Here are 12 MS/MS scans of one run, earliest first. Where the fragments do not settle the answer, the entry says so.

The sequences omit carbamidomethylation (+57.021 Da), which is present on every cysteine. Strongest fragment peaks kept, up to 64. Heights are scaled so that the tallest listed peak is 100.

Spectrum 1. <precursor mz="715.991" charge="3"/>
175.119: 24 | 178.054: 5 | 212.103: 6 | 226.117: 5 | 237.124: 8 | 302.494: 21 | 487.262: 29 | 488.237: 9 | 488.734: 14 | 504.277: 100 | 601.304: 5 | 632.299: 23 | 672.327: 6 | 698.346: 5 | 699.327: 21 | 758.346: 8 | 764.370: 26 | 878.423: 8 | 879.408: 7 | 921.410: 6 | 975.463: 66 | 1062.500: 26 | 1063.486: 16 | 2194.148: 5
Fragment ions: 175.119 = y(1); 212.103 = int(PN); 226.117 = b(2)-NH3; 487.262 = y(4); 488.237 = y(8)++; 601.304 = y(5); 758.346 = b(7); 764.370 = y(6); 878.423 = y(7); 921.410 = b(8); 975.463 = y(8); 1062.500 = y(9)
Top hit: NKNNEGTYYSPNYNPQSR (prob. 0.99)
PTMs: none

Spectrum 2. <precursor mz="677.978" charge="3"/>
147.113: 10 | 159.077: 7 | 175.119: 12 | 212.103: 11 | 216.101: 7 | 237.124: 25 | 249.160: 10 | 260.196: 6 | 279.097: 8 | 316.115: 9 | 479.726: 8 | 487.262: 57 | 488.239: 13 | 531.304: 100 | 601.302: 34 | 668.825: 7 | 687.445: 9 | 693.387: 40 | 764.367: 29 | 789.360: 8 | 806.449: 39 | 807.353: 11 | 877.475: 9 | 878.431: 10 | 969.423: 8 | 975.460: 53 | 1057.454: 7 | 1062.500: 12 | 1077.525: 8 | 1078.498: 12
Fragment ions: 159.077 = int(GT); 175.119 = y(1); 212.103 = int(PN); 479.726 = y(8)-NH3++; 487.262 = y(4); 488.239 = y(8)++; 601.302 = y(5); 764.367 = y(6); 789.360 = b(7)-H2O; 807.353 = b(7); 975.460 = y(8); 1057.454 = b(9); 1062.500 = y(9)
Top hit: KNNEGTYYSPNYNPQSR (prob. 0.90)
PTMs: none

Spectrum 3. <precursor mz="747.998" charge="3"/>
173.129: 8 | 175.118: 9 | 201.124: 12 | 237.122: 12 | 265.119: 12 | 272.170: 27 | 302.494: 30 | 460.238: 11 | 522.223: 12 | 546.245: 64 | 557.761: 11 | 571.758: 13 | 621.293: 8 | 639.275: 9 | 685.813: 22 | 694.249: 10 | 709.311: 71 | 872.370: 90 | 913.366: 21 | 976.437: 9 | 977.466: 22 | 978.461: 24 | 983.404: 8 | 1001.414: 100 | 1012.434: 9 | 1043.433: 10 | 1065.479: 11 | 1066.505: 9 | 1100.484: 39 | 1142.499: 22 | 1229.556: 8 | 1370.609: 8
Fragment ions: 175.118 = y(1); 272.170 = y(2); 522.223 = b(9)++; 546.245 = y(4); 571.758 = b(10)++; 621.293 = b(11)++; 685.813 = b(12)++; 709.311 = y(5); 872.370 = y(6); 983.404 = y(7)-H2O; 1001.414 = y(7); 1043.433 = b(9); 1100.484 = y(8); 1142.499 = b(10); 1370.609 = b(12)
Top hit: T[-18.0106]KEEYGHSEVVEYYCNPR (prob. 0.10) or TKEEYGHS[-18.0106]EVVEYYCNPR (prob. 0.10) or TKE[-18.0106]EYGHSEVVEYYCNPR (prob. 0.05) or TKEE[-18.0106]YGHSEVVEYYCNPR (prob. 0.05)
These differ only in where the modification sits.

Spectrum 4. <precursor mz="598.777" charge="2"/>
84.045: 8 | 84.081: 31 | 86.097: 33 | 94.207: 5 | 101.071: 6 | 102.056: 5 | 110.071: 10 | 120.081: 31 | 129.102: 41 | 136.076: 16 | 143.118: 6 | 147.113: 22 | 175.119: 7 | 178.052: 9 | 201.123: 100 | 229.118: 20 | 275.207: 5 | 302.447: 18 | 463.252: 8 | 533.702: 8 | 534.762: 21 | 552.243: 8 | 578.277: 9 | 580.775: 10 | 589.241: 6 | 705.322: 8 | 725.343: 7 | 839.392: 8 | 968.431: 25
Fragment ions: 84.045 = imm. E-H2O; 84.081 = imm. K-NH3; 86.097 = imm. L/I; 101.071 = imm. Q; 102.056 = imm. E; 120.081 = imm. F; 129.102 = y(1)-H2O; 147.113 = y(1); 201.123 = a(2); 229.118 = b(2); 463.252 = y(4); 578.277 = y(5); 725.343 = y(6); 839.392 = y(7); 968.431 = y(8)
Top hit: DIENFN[+0.9840]STQK (prob. 0.90) or DIENFNSTQ[+0.9840]K (prob. 0.10)
These differ only in where the modification sits.
PTMs: deamidation on N6

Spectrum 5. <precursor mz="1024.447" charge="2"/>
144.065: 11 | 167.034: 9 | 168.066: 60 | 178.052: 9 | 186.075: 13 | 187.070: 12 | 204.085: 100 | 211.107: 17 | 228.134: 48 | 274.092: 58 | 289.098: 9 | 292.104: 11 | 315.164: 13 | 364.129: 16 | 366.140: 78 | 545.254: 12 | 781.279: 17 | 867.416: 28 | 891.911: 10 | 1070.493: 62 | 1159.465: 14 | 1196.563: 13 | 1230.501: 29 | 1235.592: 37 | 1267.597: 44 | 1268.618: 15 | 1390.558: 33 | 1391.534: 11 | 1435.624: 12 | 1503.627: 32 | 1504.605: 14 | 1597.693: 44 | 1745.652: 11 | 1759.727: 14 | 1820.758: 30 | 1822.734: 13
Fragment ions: 187.070 = y(2)-NH3; 211.107 = b(2)-NH3; 228.134 = b(2); 315.164 = b(3); 364.129 = y(3); 545.254 = b(5); 781.279 = y(8); 1159.465 = y(12); 1196.563 = b(11); 1230.501 = y(13); 1267.597 = b(12); 1390.558 = y(14); 1503.627 = y(15); 1820.758 = y(18)
Top hit: VQSTELCAGHLAGGTDSCQG (prob. 0.90)
PTMs: only the fixed ones

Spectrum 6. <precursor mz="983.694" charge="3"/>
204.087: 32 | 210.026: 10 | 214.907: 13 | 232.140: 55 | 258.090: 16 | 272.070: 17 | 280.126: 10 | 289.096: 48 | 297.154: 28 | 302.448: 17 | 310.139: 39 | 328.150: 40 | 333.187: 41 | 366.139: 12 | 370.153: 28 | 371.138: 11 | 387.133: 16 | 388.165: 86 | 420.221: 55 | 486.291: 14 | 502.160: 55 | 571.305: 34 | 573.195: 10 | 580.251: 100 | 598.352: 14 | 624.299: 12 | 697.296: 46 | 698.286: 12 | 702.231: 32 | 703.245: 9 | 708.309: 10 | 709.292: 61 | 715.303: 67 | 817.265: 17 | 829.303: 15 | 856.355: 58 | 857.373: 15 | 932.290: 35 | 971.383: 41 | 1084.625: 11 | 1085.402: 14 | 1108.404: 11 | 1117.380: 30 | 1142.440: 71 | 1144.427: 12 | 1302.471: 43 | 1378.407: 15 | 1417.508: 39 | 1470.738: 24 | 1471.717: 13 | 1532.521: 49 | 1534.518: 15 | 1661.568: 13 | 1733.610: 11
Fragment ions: 232.140 = y(2); 258.090 = int(PC); 272.070 = b(2)-NH3; 289.096 = b(2); 310.139 = int(PTE-H2O); 328.150 = int(PTE); 333.187 = y(3); 370.153 = b(3)-H2O; 371.138 = b(3)-NH3; 387.133 = int(EPC); 388.165 = b(3); 420.221 = y(4); 502.160 = int(PCED); 573.195 = int(PCEDA); 580.251 = y(5); 697.296 = b(6)-H2O; 698.286 = b(6)-NH3; 709.292 = y(6); 715.303 = b(6); 856.355 = y(7); 971.383 = y(8); 1117.380 = y(19)++; 1142.440 = y(10); 1302.471 = y(11); 1417.508 = y(12); 1532.521 = y(13); 1661.568 = y(14)
Top hit: QCVPTEPCEDAEDDCGNDFQ[+0.9840]CSTGR at M+1 (prob. 0.90)
PTMs: deamidation on Q20

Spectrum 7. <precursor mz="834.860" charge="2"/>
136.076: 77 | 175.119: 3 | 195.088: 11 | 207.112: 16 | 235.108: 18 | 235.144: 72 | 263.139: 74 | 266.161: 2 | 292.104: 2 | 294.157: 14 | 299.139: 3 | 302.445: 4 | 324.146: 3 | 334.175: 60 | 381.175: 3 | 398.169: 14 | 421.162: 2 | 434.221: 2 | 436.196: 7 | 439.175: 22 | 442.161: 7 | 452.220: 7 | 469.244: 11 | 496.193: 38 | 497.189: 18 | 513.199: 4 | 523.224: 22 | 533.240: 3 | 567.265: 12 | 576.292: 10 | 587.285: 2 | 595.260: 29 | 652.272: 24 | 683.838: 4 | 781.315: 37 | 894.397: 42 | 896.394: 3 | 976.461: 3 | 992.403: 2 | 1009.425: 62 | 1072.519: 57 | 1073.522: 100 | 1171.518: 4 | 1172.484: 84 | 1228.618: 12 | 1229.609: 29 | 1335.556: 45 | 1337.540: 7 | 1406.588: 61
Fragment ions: 136.076 = imm. Y; 175.119 = y(1); 207.112 = int(YA-CO); 235.108 = int(YA); 235.144 = a(2); 263.139 = b(2); 334.175 = b(3); 398.169 = int(YAY); 436.196 = y(3); 442.161 = int(YYN[+0.9840]); 513.199 = int(AYYN[+0.9840]); 523.224 = y(4); 652.272 = y(5); 781.315 = y(6); 894.397 = y(7); 992.403 = y(8)-NH3; 1009.425 = y(8); 1172.484 = y(9); 1335.556 = y(10); 1406.588 = y(11)
Top hit: VYAYYN[+0.9840]LEESCTR (prob. 0.99)
PTMs: deamidation on N6

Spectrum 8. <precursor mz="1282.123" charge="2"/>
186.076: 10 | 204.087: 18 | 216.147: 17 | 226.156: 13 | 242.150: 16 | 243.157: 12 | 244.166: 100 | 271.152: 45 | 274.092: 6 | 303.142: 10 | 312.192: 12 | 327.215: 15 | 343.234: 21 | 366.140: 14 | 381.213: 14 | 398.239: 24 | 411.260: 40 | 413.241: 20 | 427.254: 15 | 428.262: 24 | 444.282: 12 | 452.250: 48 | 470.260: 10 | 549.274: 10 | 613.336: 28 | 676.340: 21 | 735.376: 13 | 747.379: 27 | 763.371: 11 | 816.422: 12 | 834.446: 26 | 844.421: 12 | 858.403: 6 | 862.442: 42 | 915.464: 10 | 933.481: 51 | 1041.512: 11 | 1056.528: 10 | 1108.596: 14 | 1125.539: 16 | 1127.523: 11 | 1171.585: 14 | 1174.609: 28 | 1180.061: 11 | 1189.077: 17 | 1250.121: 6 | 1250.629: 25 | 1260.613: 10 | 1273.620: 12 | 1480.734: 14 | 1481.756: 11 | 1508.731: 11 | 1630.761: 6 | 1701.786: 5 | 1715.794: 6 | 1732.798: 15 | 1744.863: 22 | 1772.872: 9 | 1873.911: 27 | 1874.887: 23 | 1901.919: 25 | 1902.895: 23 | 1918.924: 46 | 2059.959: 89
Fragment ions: 226.156 = y(2)-H2O; 244.166 = y(2); 343.234 = y(3); 381.213 = b(4); 427.254 = y(4)-NH3; 444.282 = y(4); 735.376 = a(8); 763.371 = b(8); 834.446 = a(9); 844.421 = b(9)-H2O; 862.442 = b(9); 915.464 = b(10)-H2O; 933.481 = b(10); 1180.061 = y(21)-H2O++; 1189.077 = y(21)++; 1260.613 = b(13); 1273.620 = prec-NH3++; 1480.734 = a(15); 1508.731 = b(15); 1630.761 = y(13); 1701.786 = y(14); 1744.863 = a(17); 1772.872 = b(17); 1901.919 = b(18)
Top hit: SVPPSASHVAPTETFTYEW[+31.9898]TVPK (prob. 0.85)
PTMs: dioxidation on W19

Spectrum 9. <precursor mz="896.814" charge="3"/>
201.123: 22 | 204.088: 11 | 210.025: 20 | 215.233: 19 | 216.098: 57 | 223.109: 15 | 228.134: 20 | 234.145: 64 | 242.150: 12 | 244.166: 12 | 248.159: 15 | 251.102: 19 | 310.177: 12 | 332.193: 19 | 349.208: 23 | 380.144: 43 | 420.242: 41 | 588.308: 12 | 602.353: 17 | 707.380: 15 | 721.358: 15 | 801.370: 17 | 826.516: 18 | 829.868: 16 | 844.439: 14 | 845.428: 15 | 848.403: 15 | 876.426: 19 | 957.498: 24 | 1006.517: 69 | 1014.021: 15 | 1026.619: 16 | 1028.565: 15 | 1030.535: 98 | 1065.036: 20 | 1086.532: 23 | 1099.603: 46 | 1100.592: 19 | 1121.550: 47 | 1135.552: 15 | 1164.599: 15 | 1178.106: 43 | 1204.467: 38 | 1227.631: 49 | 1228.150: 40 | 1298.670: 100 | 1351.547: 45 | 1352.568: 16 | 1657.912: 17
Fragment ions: 234.145 = y(2); 801.370 = b(7); 1014.021 = b(18)++; 1121.550 = b(20)++; 1178.106 = b(21)++; 1227.631 = b(22)++
Top hit: IREEGTDLEVTANRISEITNIVSK at M+1 (prob. 0.80)

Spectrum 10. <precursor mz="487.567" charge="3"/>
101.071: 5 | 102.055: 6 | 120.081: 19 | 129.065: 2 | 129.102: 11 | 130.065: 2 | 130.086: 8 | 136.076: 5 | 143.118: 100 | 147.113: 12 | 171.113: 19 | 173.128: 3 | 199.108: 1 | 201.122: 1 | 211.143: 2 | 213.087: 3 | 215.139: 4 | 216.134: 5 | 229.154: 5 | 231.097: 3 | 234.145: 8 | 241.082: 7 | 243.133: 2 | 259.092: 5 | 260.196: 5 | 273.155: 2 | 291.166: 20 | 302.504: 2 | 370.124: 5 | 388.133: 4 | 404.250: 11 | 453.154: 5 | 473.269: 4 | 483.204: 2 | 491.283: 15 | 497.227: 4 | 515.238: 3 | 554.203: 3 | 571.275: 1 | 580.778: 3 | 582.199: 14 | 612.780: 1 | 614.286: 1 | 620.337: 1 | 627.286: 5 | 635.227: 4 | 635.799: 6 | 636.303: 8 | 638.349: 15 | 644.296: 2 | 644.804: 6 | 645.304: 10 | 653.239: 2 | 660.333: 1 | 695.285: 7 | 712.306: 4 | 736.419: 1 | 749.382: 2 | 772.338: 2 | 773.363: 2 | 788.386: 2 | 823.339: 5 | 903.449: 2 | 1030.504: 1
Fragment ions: 101.071 = imm. Q; 102.055 = imm. E; 120.081 = imm. F; 129.102 = y(1)-H2O; 130.086 = y(1)-NH3; 143.118 = a(2); 147.113 = y(1); 171.113 = b(2); 173.128 = int(SL-CO); 201.122 = int(SL); 215.139 = int(EL-CO); 216.134 = y(2)-H2O; 231.097 = int(EE-CO); 234.145 = y(2); 241.082 = int(EE-H2O); 243.133 = int(EL); 259.092 = int(EE); 273.155 = y(3)-H2O; 291.166 = y(3); 404.250 = y(4); 453.154 = b(4); 473.269 = y(5)-H2O; 491.283 = y(5); 554.203 = a(5); 582.199 = b(5); 620.337 = y(6)-H2O; 638.349 = y(6); 695.285 = b(6); 749.382 = y(7)-NH3; 823.339 = b(7)
Top hit: GLEEELQFSLGSK plus an aluminium ion in place of three protons (+23.958 Da), site not determined (prob. 0.90)

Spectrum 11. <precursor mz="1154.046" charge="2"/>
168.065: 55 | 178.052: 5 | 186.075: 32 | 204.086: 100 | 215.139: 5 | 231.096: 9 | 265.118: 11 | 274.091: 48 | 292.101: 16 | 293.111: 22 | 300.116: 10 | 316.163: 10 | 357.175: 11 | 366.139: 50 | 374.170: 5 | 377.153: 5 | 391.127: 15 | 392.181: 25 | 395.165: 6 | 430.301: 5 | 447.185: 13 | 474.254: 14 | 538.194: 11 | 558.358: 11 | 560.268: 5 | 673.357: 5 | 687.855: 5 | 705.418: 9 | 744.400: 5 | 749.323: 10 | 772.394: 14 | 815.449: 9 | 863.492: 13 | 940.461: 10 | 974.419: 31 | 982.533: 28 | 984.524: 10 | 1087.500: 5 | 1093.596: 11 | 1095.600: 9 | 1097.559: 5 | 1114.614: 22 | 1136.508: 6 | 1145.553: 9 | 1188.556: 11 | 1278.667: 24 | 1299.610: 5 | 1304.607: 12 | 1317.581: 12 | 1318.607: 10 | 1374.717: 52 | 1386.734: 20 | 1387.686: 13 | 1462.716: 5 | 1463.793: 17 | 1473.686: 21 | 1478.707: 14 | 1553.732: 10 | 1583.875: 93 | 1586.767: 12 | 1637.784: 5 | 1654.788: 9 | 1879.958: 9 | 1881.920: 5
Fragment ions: 231.096 = a(2); 749.323 = y(6); 974.419 = y(8); 1087.500 = y(9); 1188.556 = y(10); 1317.581 = y(11); 1473.686 = y(13); 1586.767 = y(14)
Top hit: EEFPFALGVQ[+0.9840]TLPQTCDEPK (prob. 0.70)

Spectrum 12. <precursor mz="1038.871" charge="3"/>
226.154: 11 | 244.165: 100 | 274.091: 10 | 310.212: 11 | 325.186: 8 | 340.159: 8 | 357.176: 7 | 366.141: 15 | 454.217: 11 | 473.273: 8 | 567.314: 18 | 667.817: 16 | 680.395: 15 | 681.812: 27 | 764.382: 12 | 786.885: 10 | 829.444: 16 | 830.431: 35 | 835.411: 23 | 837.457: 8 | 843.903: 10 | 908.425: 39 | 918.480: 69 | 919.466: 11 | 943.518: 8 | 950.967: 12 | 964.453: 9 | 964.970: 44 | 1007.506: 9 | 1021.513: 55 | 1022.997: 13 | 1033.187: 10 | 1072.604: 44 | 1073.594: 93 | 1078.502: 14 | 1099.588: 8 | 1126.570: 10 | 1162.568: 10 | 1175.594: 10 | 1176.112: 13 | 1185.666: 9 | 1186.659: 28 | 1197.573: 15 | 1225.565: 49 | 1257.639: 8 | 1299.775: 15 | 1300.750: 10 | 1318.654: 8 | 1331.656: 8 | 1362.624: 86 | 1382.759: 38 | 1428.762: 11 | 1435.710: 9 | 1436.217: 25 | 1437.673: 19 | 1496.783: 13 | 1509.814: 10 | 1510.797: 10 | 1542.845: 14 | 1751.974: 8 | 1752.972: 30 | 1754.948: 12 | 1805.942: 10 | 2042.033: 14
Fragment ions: 226.154 = y(2)-H2O; 244.165 = y(2); 310.212 = int(PLV); 325.186 = int(PLN); 357.176 = int(LNE); 473.273 = int(PLVY); 567.314 = int(PLNEL); 680.395 = int(PLNELI); 681.812 = b(11)++; 764.382 = y(6); 786.885 = b(13)++; 835.411 = b(7); 843.903 = b(14)++; 908.425 = b(15)++; 964.453 = b(8); 964.970 = b(16)++; 1021.513 = b(17)++; 1033.187 = prec-NH3+++; 1073.594 = y(9); 1078.502 = b(9); 1126.570 = b(19)++; 1176.112 = b(20)++; 1186.659 = y(10); 1197.573 = a(10); 1225.565 = b(10); 1257.639 = b(21)++; 1362.624 = b(11); 1436.217 = b(24)++; 1542.845 = y(13); 1752.972 = y(15); 2042.033 = b(17)
Top hit: FRVVSMDENFHPLNELIPLVYIQ[+0.9840]DPK (prob. 0.95)
PTMs: deamidation on Q23

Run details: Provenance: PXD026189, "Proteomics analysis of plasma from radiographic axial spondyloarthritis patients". Source organism: Homo sapiens. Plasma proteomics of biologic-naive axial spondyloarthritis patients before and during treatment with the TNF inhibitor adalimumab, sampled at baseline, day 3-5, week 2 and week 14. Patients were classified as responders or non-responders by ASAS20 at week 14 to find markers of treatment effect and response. Sample conditions: material: depleted plasma; time: baseline; treatment: none (pre-treatment); clinical group: axial spondyloarthritis, responder. The proteins had been digested by trypsin. Spectra were acquired on Q Exactive HF.